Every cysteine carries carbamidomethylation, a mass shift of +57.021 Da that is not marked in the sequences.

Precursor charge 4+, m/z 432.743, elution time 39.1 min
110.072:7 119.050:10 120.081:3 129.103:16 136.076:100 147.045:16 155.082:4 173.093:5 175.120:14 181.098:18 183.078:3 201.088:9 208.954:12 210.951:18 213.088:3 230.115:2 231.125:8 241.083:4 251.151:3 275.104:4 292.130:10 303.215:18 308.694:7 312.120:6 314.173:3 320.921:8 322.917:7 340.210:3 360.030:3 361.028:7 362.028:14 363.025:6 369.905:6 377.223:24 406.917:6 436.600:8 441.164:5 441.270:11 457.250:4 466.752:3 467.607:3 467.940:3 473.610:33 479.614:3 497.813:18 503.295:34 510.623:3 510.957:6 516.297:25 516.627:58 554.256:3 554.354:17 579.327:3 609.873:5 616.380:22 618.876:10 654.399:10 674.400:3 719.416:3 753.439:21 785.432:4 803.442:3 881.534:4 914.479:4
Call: YQEAELLKHLAEKR, probability 0.99
Theoretical neutral mass: 1726.9366 Da
Explained intensity: 53%
Backbone bonds with an ion: 11 of 13
Protein match: Stathmin-4 (STMN4, Q9H169)
Protein positions: 107-120
Protein's organism: Homo sapiens
Order not fixed by the main ion series: Y1-Q2, A11-E12
Matched peaks: imm. H (110.072), imm. Y (136.076), internal EA-28 (173.093), y1 (175.120), internal EA-18 (183.078), internal EA (201.088), internal HL (251.151), b2-17 (275.104), b2 (292.130), y2 (303.215), y5^2 (308.694), internal AEL (314.173), y9^3 (369.905), y6^2 (377.223), y11^3 (436.600), y7^2 (441.270), y12^3 (479.614), y8^2 (497.813), y4 (503.295), y9^2 (554.354), y10-18^2 (609.873), y5 (616.380), y10^2 (618.876), y11^2 (654.399), y6 (753.439), y7 (881.534)

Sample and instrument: The sample under study is from Homo sapiens. The digesting enzyme was trypsin. The fragments were produced by HCD.